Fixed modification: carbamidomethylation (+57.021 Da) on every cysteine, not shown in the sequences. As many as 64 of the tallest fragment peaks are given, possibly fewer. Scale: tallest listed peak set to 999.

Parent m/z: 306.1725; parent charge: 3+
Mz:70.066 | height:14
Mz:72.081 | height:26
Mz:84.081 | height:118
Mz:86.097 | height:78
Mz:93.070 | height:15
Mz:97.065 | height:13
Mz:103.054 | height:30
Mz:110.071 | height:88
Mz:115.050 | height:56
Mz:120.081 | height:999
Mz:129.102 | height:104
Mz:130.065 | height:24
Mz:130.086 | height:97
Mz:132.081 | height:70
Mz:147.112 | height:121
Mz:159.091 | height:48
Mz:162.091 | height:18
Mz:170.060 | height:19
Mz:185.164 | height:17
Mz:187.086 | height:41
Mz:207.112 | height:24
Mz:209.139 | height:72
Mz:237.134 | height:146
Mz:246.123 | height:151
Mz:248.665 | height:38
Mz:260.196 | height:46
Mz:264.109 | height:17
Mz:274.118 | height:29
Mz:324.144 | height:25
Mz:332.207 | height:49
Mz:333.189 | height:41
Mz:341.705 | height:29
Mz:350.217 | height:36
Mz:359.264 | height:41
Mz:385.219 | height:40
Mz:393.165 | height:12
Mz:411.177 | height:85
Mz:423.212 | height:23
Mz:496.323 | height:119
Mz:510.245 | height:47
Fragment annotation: 147.112 [y1 +K]; 260.196 [y2 +I]; 359.264 [y3 +V]; 496.323 [y4 +H]; 248.665 [y4++]; 341.705 [y5++ +W]; 385.219 [y6++ +S]; 129.102 [y1-H2O]; 130.086 [y1-NH3]; 333.189 [y5-NH3++]; 207.112 [a2]; 209.139 [int. HV-CO]; 237.134 [int. HV]; 246.123 [int. SW-CO]; 274.118 [int. SW]; 324.144 [int. WH]; 350.217 [int. HVI]; 393.165 [int. SWH-H2O]; 411.177 [int. SWH]; 423.212 [int. WHV]; 510.245 [int. SWHV]; 72.081 [imm(V)]; 84.081 [imm(K-NH3)]; 86.097 [imm(L/I)]; 110.071 [imm(H)]; 120.081 [imm(F)]; 159.091 [imm(W)]
ID: FSWHVIK, very high
Mods: none
Elemental formula: C46H65N11O9
Theoretical neutral mass: 915.4967 Da

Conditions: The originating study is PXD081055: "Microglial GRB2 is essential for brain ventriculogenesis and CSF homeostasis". Organism(s): Mus musculus. Protein digestion was performed with trypsin. MS instrument: Q Exactive Plus | fragmentation: HCD.